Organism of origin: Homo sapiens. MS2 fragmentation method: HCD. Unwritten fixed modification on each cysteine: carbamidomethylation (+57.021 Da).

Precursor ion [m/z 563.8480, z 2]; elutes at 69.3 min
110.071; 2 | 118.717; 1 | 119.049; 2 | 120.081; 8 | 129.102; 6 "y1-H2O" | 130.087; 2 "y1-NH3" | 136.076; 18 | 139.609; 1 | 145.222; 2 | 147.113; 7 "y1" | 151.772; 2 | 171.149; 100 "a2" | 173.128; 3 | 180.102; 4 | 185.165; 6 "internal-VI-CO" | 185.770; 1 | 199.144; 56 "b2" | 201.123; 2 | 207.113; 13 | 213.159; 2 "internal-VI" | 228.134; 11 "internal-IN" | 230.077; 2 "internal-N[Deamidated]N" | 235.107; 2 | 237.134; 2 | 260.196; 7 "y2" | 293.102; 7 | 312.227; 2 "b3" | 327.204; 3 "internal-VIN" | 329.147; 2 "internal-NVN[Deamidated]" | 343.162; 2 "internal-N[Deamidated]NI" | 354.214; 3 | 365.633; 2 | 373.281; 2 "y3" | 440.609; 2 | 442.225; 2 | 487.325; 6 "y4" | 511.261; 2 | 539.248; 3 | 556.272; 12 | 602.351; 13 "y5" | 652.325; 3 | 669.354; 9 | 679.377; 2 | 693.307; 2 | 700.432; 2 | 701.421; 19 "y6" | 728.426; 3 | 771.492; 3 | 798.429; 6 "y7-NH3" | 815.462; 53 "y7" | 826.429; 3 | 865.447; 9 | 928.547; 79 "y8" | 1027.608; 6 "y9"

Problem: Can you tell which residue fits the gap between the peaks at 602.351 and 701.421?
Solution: The gap amounts to 99.070; the matching residue is valine (V) at residue mass 99.068.

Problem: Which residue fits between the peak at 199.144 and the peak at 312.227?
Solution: The spacing of 113.083 matches leucine or isoleucine (L/I), whose residue mass is 113.084.

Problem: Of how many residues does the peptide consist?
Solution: Number of residues: 10.

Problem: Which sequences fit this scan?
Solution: VVINVN[Deamidated]NILK
Certainty: 95%
Next best: n/a

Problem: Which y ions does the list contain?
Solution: y1, y2, y3, y4, y5, y6, y7, y8 and y9.

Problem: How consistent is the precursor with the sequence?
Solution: Referenced to the computed m/z of 563.8452, the error is +5.0 ppm.